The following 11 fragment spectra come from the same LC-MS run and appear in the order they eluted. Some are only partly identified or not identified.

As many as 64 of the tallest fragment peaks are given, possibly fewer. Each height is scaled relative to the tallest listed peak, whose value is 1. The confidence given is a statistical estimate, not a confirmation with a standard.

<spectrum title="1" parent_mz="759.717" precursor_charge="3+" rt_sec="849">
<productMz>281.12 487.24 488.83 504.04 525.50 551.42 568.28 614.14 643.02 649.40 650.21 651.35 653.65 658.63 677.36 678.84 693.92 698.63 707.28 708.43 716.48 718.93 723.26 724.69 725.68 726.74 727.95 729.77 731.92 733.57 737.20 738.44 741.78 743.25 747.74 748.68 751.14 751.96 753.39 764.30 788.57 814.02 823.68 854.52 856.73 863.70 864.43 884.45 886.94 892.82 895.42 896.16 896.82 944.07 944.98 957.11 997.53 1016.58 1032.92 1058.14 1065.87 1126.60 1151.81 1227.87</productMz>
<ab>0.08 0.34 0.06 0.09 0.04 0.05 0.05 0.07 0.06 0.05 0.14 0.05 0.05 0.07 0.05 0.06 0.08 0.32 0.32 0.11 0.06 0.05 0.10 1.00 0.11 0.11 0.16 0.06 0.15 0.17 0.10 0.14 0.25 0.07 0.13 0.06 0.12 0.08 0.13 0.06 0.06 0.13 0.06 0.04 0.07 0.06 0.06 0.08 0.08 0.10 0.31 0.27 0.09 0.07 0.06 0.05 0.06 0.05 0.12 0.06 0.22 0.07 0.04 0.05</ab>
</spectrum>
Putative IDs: {"VIDFLSGHSAVTWVNYPDQK as its M+1 isotope": "99%"}
Theoretical neutral mass: 2275.1273 Da
What each peak is: {"487.24": "y4", "650.21": "y5", "764.30": "y6", "1032.92": "y18²⁺", "1126.60": "b11", "707.28": "b13²⁺", "814.02": "b15²⁺", "895.42": "b16²⁺", "944.07": "b17²⁺", "1065.87": "b19²⁺", "698.63": "b13-H2O²⁺", "747.74": "b14-H2O²⁺", "886.94": "b16-NH3²⁺ or b16-H2O²⁺", "892.82": "y16-NH3²⁺ or y16-H2O²⁺", "753.39": "precursor-H2O³⁺", "651.35": "y5 iso1"}

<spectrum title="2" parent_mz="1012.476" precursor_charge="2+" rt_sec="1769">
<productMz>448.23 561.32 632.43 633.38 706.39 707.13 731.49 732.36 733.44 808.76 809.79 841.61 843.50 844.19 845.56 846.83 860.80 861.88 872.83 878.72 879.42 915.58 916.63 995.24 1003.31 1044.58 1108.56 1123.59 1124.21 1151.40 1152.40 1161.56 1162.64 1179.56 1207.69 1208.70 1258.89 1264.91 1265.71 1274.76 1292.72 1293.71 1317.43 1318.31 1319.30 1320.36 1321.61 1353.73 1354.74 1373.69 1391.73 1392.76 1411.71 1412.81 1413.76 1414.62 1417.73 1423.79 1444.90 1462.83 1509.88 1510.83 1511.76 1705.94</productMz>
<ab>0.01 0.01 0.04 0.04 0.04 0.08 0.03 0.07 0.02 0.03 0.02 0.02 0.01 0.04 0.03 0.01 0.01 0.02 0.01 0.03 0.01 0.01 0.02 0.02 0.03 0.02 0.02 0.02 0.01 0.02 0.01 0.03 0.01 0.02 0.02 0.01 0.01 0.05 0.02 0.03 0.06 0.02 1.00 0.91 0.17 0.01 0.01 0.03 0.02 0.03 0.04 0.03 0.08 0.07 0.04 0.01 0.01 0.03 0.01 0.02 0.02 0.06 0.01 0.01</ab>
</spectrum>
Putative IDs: {"EIDGVSSEYQAIVANEN[+0.9840]GK": "95%"}
Theoretical neutral mass: 2022.9382 Da
What each peak is: {"633.38": "y6", "732.36": "y7", "845.56": "y8", "1207.69": "y11", "1423.79": "y13", "1510.83": "y14", "1108.56": "b10", "1292.72": "b12", "1391.73": "b13", "1462.83": "b14", "1161.56": "b11-H2O", "1274.76": "b12-H2O", "1373.69": "b13-H2O", "733.44": "y7 iso1", "1208.70": "y11 iso1", "1293.71": "b12 iso1", "1392.76": "b13 iso1", "1511.76": "y14 iso1"}

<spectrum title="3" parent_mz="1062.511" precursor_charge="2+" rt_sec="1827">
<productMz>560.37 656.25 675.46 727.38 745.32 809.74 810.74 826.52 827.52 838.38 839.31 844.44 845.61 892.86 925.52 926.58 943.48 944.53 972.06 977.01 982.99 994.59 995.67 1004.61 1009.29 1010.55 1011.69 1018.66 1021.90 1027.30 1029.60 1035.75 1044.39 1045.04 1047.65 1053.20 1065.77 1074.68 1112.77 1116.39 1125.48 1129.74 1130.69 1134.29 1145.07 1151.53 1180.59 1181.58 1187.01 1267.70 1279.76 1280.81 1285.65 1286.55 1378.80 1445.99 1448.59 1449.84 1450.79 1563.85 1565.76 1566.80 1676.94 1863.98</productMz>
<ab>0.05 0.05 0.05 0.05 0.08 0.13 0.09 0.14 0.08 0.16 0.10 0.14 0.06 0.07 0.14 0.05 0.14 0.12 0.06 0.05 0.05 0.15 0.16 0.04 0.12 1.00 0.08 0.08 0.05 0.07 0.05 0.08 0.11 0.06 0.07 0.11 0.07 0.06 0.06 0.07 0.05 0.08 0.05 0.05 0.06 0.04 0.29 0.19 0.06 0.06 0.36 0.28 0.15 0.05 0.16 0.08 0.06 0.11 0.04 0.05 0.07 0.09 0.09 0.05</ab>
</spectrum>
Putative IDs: {"SVEETQAVVDAGVYDLGENK as its M+1 isotope": "99%"}
Theoretical neutral mass: 2122.0066 Da
What each peak is: {"560.37": "y5", "675.46": "y6", "838.38": "y7", "994.59": "y9", "1180.59": "y11", "1279.76": "y12", "1378.80": "y13", "1449.84": "y14", "1018.66": "y19²⁺", "745.32": "b7", "844.44": "b8", "943.48": "b9", "1129.74": "b11", "1285.65": "b13", "1448.59": "b14", "1563.85": "b15", "1676.94": "b16", "1047.65": "y10-H2O", "656.25": "b6-H2O", "727.38": "b7-H2O", "826.52": "b8-H2O", "925.52": "b9-H2O", "1267.70": "b13-H2O", "1053.20": "precursor-H2O²⁺", "839.31": "y7 iso1", "845.61": "b8 iso1", "1130.69": "b11 iso1", "1181.58": "y11 iso1", "1280.81": "y12 iso1", "1286.55": "b13 iso1", "1450.79": "y14 iso1"}

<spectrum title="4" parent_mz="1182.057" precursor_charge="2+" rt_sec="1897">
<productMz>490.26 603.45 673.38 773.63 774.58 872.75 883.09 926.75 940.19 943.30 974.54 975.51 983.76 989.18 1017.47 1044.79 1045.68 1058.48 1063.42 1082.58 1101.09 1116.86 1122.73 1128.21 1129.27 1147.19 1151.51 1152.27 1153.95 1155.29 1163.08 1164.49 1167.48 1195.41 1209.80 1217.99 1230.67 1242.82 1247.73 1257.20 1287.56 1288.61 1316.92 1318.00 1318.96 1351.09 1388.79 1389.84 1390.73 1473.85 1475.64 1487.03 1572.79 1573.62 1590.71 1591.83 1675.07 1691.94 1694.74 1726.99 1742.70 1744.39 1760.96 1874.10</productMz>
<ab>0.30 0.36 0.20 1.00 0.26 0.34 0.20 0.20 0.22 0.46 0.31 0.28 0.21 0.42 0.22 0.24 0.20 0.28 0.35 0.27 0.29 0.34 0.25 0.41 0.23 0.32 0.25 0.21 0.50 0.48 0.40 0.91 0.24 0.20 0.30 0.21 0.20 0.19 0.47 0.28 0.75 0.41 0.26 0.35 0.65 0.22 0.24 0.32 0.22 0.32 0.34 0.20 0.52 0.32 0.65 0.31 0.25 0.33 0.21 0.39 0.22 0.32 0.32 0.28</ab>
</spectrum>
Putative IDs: {"VLTDENSTNTGDN[+0.9840]EVGIIDDLK": "40%", "VLTDENSTN[+0.9840]TGDNEVGIIDDLK": "35%", "VLTDEN[+0.9840]STNTGDNEVGIIDDLK": "15%", "something unlisted": "10%"}
Same sequence; the site is what is uncertain.
What each peak is, taking the likeliest candidate: {"490.26": "y4", "603.45": "y5", "773.63": "y7", "872.75": "y8", "1116.86": "y10", "1389.84": "y13", "1691.94": "y16", "974.54": "b9", "1247.73": "b12", "1590.71": "b15", "1760.96": "b17", "1874.10": "b18", "983.76": "y9-H2O", "1058.48": "b10-NH3", "1230.67": "b12-NH3", "1572.79": "b15-H2O", "774.58": "y7 iso1", "1390.73": "y13 iso1", "1573.62": "b15-H2O iso1", "1591.83": "b15 iso1"}

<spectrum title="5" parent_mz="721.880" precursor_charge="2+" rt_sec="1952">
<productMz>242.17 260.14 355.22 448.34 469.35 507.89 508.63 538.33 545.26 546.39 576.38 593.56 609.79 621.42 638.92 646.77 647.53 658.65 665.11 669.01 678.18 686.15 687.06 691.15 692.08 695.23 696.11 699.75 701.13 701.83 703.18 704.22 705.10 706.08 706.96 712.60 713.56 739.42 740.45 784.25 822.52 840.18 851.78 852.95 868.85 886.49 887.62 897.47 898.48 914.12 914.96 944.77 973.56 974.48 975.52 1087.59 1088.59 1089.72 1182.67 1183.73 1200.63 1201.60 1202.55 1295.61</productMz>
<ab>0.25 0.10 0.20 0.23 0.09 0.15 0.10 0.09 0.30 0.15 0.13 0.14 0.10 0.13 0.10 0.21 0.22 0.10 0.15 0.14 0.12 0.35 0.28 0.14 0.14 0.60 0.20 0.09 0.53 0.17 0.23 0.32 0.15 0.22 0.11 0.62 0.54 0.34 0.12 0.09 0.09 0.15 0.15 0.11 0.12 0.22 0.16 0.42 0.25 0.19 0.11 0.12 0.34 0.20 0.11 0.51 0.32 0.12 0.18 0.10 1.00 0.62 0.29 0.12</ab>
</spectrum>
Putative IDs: {"LQINSFYQGMLK as its M+1 isotope": "99%"}
Theoretical neutral mass: 1440.7435 Da
What each peak is: {"260.14": "y2", "448.34": "y4", "576.38": "y5", "739.42": "y6", "886.49": "y7", "973.56": "y8", "1087.59": "y9", "1200.63": "y10", "665.11": "y11²⁺", "242.17": "b2", "355.22": "b3", "469.35": "b4", "1295.61": "b11", "538.33": "b5-H2O", "1182.67": "b10 or y10-H2O", "712.60": "precursor-H2O²⁺", "740.45": "y6 iso1", "887.62": "y7 iso1", "974.48": "y8 iso1", "1088.59": "y9 iso1", "1201.60": "y10 iso1"}

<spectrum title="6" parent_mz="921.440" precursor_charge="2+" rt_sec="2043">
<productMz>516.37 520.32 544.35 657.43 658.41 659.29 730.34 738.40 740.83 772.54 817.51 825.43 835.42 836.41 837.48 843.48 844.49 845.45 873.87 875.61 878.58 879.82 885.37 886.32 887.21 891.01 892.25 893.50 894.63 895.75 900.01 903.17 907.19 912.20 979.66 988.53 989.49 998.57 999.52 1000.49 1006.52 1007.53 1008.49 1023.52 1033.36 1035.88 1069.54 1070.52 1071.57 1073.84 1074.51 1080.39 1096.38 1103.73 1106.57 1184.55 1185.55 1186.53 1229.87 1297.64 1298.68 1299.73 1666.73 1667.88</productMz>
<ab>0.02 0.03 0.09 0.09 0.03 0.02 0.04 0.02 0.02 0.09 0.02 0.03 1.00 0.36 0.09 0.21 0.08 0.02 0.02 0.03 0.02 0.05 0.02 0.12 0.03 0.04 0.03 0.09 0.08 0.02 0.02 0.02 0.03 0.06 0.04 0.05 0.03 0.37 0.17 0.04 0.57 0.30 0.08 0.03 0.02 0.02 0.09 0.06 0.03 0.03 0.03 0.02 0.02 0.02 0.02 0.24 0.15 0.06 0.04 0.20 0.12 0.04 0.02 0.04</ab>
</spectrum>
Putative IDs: {"VAEMIIDAYPSMDMVR as its M+1 isotope": "99%"}
Theoretical neutral mass: 1839.8569 Da
What each peak is: {"520.32": "y4", "738.40": "y6", "835.42": "y7", "998.57": "y8", "1069.54": "y9", "1184.55": "y10", "1297.64": "y11", "544.35": "b5", "657.43": "b6", "772.54": "b7", "843.48": "b8", "1006.52": "b9", "1103.73": "b10", "1666.73": "b15", "817.51": "y7-H2O", "825.43": "b8-H2O", "988.53": "b9-H2O", "516.37": "a5", "658.41": "b6 iso1", "836.41": "y7 iso1", "844.49": "b8 iso1", "989.49": "b9-H2O iso1", "999.52": "y8 iso1", "1007.53": "b9 iso1", "1070.52": "y9 iso1", "1185.55": "y10 iso1", "1298.68": "y11 iso1"}

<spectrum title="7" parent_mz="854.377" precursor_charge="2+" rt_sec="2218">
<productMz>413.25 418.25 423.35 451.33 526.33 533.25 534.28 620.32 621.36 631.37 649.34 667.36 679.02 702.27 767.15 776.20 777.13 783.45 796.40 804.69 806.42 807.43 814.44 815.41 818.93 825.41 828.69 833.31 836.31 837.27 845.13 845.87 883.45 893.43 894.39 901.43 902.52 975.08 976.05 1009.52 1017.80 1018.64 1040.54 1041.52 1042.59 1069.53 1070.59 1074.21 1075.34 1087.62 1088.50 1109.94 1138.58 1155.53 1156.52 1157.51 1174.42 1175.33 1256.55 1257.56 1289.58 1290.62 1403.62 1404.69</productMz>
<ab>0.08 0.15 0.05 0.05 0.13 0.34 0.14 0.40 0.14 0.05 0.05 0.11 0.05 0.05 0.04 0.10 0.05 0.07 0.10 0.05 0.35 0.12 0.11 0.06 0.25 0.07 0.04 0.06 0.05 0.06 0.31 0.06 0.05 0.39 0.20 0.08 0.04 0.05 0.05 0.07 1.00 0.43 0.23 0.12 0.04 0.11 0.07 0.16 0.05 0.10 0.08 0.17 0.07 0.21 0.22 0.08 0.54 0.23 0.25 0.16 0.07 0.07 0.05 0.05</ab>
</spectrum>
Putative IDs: {"VGFFTDFSWSN[+0.9840]GADR as its M+1 isotope": "90%"}
Theoretical neutral mass: 1705.7373 Da
What each peak is: {"418.25": "y4", "533.25": "y5", "620.32": "y6", "806.42": "y7", "893.43": "y8", "1040.54": "y9", "1155.53": "y10", "1256.55": "y11", "1403.62": "y12", "702.27": "y12²⁺", "776.20": "y13²⁺", "451.33": "b4", "667.36": "b6", "814.44": "b7", "901.43": "b8", "1087.62": "b9", "1174.42": "b10", "1289.58": "b11", "1138.58": "y10-NH3", "649.34": "b6-H2O", "796.40": "b7-H2O", "883.45": "b8-H2O", "1069.53": "b9-H2O", "1156.52": "b10-H2O", "423.35": "a4", "845.13": "precursor-H2O²⁺", "621.36": "y6 iso1", "807.43": "y7 iso1", "815.41": "b7 iso1", "894.39": "y8 iso1", "902.52": "b8 iso1", "1041.52": "y9 iso1", "1070.59": "b9-H2O iso1", "1088.50": "b9 iso1", "1157.51": "b10-H2O iso1", "1175.33": "b10 iso1", "1257.56": "y11 iso1", "1290.62": "b11 iso1", "1404.69": "y12 iso1"}

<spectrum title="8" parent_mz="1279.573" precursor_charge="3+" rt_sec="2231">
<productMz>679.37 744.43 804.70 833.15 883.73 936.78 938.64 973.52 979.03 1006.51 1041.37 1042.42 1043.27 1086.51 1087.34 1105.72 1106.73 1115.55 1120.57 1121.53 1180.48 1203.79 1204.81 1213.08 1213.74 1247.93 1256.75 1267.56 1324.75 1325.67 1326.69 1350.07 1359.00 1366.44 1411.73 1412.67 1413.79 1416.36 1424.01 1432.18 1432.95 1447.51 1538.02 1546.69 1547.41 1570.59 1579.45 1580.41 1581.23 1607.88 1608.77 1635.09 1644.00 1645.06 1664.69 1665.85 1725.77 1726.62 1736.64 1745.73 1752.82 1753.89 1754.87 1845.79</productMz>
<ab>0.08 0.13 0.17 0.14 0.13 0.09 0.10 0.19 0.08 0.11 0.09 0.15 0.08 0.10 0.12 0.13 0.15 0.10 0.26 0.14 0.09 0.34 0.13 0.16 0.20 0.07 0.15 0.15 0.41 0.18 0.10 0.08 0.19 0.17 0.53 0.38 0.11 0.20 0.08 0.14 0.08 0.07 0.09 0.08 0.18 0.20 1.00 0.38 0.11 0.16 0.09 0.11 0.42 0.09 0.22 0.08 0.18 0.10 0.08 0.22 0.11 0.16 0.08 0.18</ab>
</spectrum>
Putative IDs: {"DIGTYEPTEVKEDFSDEDTGPVSGFFTQSFYAEK as its M+1 isotope": "95%"}
Theoretical neutral mass: 3834.6948 Da
What each peak is: {"744.43": "y6", "973.52": "y8", "1120.57": "y9", "1267.56": "y10", "1324.75": "y11", "1411.73": "y12", "1607.88": "y14", "1664.69": "y15", "833.15": "y15²⁺", "883.73": "y16²⁺", "1106.73": "y20²⁺", "1180.48": "y21²⁺", "1366.44": "y24²⁺", "1579.45": "y28²⁺", "1644.00": "y29²⁺", "679.37": "b6", "1006.51": "b9", "1105.72": "b10", "1086.51": "b19²⁺", "1213.08": "b22²⁺", "1256.75": "b23²⁺", "1359.00": "b25²⁺", "1432.18": "b26²⁺", "1546.69": "b28²⁺", "1745.73": "b31²⁺", "1845.79": "b33²⁺", "1121.53": "y9 iso1", "1325.67": "y11 iso1", "1412.67": "y12 iso1", "1608.77": "y14 iso1", "1665.85": "y15 iso1"}

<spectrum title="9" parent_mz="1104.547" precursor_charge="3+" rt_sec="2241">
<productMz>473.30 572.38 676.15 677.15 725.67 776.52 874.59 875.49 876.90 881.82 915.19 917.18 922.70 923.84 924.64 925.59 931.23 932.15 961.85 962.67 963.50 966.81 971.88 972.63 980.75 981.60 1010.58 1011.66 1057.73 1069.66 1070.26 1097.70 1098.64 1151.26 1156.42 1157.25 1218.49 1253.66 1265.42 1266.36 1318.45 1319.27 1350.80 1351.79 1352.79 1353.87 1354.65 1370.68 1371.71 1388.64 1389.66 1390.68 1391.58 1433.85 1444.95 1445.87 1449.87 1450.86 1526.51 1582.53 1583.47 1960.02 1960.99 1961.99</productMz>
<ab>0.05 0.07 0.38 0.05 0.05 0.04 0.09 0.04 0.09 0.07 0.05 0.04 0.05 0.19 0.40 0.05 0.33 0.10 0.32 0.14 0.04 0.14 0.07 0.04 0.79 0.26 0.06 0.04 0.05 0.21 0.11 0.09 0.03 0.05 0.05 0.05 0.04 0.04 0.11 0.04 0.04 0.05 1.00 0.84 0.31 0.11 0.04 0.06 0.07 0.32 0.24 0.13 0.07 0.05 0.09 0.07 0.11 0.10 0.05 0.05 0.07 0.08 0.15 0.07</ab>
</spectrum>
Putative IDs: {"EQMDRLEEEDIPFEVVPGVSSFTASASVLK as its M+2 isotope": "90%"}
Theoretical neutral mass: 3308.6122 Da
What each peak is: {"776.52": "y8", "1010.58": "y10", "1097.70": "y11", "1253.66": "y13", "1350.80": "y14", "676.15": "y14²⁺", "1449.87": "y15", "725.67": "y15²⁺", "961.85": "y19²⁺", "1388.64": "b11", "931.23": "b15²⁺", "1960.02": "b16", "980.75": "b16²⁺", "1057.73": "b18²⁺", "1318.45": "b23²⁺", "1370.68": "b11-H2O", "1371.71": "b11-NH3", "1011.66": "y10 iso1", "1098.64": "y11 iso1", "1351.79": "y14 iso1", "1389.66": "b11 iso1", "1450.86": "y15 iso1"}

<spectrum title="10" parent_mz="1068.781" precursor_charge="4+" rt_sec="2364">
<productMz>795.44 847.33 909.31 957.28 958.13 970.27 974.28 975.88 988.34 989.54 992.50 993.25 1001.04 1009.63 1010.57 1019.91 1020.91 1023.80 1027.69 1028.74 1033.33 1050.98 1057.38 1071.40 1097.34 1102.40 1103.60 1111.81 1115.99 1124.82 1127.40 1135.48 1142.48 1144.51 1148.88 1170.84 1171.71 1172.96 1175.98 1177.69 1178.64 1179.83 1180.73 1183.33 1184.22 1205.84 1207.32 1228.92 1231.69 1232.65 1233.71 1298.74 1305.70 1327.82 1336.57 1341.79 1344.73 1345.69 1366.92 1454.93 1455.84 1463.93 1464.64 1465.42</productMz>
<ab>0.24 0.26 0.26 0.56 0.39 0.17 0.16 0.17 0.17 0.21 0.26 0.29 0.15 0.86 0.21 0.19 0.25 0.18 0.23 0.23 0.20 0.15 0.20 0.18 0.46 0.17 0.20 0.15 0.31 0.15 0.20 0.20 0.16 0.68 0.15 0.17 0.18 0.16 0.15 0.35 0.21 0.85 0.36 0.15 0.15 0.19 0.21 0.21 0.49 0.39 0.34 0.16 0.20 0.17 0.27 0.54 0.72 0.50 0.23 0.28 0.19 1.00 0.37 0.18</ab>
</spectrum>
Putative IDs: {"IPYGNTELTLELPDEQVAGVLNSNIGNLQSDQTEDDIVR as its M+2 isotope": "70%", "IPYGNTELTLELPDEQVAGVLNSN[+0.9840]IGNLQSDQTEDDIVR as its M+1 isotope": "10%", "something unlisted": "20%"}
Deamidation and a 13C precursor both add about 1 Da.
What each peak is, taking the likeliest candidate: {"847.33": "y7", "1177.69": "y10", "1305.70": "y11", "1009.63": "y18²⁺", "1115.99": "y20²⁺", "1144.51": "y21²⁺", "1179.83": "y22²⁺", "1463.93": "y27²⁺", "989.54": "b9", "1231.69": "b11", "1344.73": "b12", "1127.40": "b21²⁺", "1184.22": "b22²⁺", "1178.64": "y10 iso1", "1232.65": "b11 iso1", "1345.69": "b12 iso1"}

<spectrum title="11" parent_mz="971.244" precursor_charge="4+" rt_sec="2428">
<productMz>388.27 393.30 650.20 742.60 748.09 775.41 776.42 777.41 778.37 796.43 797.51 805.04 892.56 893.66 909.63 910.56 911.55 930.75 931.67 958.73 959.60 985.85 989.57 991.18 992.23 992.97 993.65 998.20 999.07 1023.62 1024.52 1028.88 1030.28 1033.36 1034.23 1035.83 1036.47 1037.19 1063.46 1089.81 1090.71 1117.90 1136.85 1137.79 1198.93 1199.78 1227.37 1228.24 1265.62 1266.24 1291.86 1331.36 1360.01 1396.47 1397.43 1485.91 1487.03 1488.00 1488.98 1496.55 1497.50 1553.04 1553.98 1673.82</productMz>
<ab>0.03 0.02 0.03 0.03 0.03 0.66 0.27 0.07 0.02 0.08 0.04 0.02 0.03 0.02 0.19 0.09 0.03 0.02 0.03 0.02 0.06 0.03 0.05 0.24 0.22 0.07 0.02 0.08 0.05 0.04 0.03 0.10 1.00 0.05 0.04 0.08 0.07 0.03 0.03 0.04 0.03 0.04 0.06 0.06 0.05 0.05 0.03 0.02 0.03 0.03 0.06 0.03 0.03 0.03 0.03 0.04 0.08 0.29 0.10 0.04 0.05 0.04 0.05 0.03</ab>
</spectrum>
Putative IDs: {"QGLDLLGVIPMDQQVFEYDAYGKPLVTLPEDSTAR as its M+3 isotope": "70%", "QGLDLLGVIPMDQ[+0.9840]QVFEYDAYGKPLVTLPEDSTAR as its M+2 isotope": "10%", "QGLDLLGVIPMDQQ[+0.9840]VFEYDAYGKPLVTLPEDSTAR as its M+2 isotope": "10%", "something unlisted": "10%"}
Deamidation and a 13C precursor both add about 1 Da.
Protein match: AAA family ATPase (B2M23_08370, A0AAC9QU19)
What each peak is, taking the likeliest candidate: {"775.41": "y7", "388.27": "y7²⁺", "742.60": "y14²⁺", "1136.85": "y20²⁺", "1485.91": "y26²⁺", "991.18": "y26³⁺", "1028.88": "y27³⁺", "796.43": "b8", "909.63": "b9", "1137.79": "b11", "1227.37": "b22²⁺", "1396.47": "b25²⁺", "1496.55": "b27²⁺", "1553.04": "b28²⁺", "892.56": "b9-NH3", "776.42": "y7 iso1", "797.51": "b8 iso1", "910.56": "b9 iso1"}

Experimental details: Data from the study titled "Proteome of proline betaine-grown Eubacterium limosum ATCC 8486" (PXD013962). The sample comes from Eubacterium limosum. The study asks which enzymes let the human gut acetogen Eubacterium limosum demethylate proline betaine to N-methyl proline. Cells grown on defined medium with proline betaine were profiled by proteomics, and the proteomes were compared with lactate-grown cells to find the proline betaine:tetrahydrofolate methyltransferase system. The sample: strain: ATCC 8486; material: cells; medium: defined medium with 50 mM proline betaine; treatment: growth substrate proline betaine. The protease here was trypsin. The spectra were recorded on Orbitrap Fusion. Fragments were measured at unit resolution, so match them within 0.5 m/z.